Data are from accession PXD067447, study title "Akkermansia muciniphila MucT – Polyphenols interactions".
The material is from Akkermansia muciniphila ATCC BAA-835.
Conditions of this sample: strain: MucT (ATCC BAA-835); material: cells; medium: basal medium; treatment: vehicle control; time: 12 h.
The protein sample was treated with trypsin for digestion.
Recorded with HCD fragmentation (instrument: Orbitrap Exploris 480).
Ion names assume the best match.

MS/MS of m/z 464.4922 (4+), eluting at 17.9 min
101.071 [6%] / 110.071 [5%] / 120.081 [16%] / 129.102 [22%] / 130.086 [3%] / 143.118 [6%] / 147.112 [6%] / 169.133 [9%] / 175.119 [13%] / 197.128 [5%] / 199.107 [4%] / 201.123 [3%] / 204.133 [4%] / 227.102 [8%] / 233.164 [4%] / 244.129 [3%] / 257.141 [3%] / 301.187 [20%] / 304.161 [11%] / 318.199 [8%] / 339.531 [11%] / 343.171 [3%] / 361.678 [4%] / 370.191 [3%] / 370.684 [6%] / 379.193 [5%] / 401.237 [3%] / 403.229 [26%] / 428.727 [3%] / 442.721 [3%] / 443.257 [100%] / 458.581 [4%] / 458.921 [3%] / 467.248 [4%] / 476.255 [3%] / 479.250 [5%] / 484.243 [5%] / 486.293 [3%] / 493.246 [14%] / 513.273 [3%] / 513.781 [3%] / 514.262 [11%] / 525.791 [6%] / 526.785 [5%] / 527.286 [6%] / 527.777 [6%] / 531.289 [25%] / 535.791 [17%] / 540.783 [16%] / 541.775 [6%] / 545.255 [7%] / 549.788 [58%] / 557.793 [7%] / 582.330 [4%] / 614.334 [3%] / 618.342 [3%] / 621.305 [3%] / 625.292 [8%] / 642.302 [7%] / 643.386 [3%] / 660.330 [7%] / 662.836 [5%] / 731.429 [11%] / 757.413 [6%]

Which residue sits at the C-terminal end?
Arginine, i.e. R.

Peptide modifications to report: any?
The answer is no.

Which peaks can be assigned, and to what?
y1 +R (175.119), y2 +E (304.161), y3 +V (403.229), y4 +Q (531.289), y5 +E (660.330), y6^2 +P (379.193), b3 +RAD (343.171), b7^2 (442.721), b8^2 +T (493.246), b9^2 +L (549.788), b11^2 +PE (662.836), y4-18 (513.273), y4-17 (514.262), y4-18^2 (257.141), y6-18^2 (370.191), y6-17^2 (370.684), b8-18^2 (484.243), b9-18^2 (540.783), imm Q (101.071), imm H (110.071), imm F (120.081)

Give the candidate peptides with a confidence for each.
RADKEHFTLPEQVER
Estimated confidence: near certain

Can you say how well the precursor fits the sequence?
The calculated value is m/z 464.4919, and the resulting error is +0.7 ppm.